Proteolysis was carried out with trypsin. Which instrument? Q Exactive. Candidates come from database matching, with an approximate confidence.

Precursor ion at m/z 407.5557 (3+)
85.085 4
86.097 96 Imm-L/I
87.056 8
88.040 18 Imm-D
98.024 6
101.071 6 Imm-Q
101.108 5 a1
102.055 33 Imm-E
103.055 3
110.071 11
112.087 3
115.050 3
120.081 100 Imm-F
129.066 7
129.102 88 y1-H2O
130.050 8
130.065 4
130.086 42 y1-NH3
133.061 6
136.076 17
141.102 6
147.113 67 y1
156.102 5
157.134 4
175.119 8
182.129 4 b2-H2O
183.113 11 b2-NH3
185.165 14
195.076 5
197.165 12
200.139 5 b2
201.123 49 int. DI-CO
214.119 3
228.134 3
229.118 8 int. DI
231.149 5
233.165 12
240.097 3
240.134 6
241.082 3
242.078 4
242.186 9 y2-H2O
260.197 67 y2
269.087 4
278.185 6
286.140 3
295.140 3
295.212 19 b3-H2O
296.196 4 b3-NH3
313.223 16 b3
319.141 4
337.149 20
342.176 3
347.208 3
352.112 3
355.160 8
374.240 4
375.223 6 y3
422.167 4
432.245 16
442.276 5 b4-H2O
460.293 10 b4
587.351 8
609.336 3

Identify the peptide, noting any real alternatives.
#1 KALFEQEDIK - 0.99

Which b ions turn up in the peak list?
b2, b3 and b4.

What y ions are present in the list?
y1, y2 and y3.

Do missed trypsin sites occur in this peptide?
The number of missed sites is 1: after K1.